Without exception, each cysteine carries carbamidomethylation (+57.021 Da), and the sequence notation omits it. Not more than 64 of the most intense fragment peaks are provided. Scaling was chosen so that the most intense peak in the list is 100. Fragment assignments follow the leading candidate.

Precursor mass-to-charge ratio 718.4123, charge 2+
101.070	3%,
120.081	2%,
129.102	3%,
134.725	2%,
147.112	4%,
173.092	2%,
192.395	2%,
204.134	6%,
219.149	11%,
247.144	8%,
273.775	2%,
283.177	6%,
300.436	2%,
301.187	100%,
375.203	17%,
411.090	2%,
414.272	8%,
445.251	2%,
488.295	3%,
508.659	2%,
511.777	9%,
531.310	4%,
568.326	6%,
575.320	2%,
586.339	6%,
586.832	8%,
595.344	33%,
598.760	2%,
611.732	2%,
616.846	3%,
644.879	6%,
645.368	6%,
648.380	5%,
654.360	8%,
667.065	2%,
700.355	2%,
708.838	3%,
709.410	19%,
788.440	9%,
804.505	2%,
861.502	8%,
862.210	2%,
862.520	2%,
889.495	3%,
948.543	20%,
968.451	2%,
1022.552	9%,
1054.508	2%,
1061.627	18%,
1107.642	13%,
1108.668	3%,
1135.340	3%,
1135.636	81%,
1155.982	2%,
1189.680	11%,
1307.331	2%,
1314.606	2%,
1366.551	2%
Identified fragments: [(147.112, "y1+"), (204.134, "y2+"), (301.187, "y3+"), (414.272, "y4+"), (648.380, "y6+"), (861.502, "y8+"), (948.543, "y9+"), (1061.627, "y10+"), (531.310, "y10++"), (1189.680, "y11+"), (595.344, "y11++"), (644.879, "y12++"), (247.144, "b2+"), (375.203, "b3+"), (488.295, "b4+"), (575.320, "b5+"), (788.440, "b7+"), (1022.552, "b9+"), (511.777, "b9++"), (1135.636, "b10+"), (568.326, "b10++"), (616.846, "b11++"), (645.368, "b12++"), (129.102, "y1-H2O+"), (283.177, "y3-H2O+"), (586.339, "y11-H2O++"), (586.832, "y11-NH3++"), (219.149, "a2+"), (1107.642, "a10+"), (709.410, "precursor-H2O++"), (101.070, "Q immonium"), (120.081, "F immonium")]
Best candidate: FVQLSGRPHLPGK
Assignment confidence: near certain
Error: +0.3 ppm | Matched intensity: 88% | Backbone bonds with an ion: 10 of 12

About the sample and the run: Experimental condition: run type: standard. The fragments were produced by HCD. Sample: chemically synthesised peptides.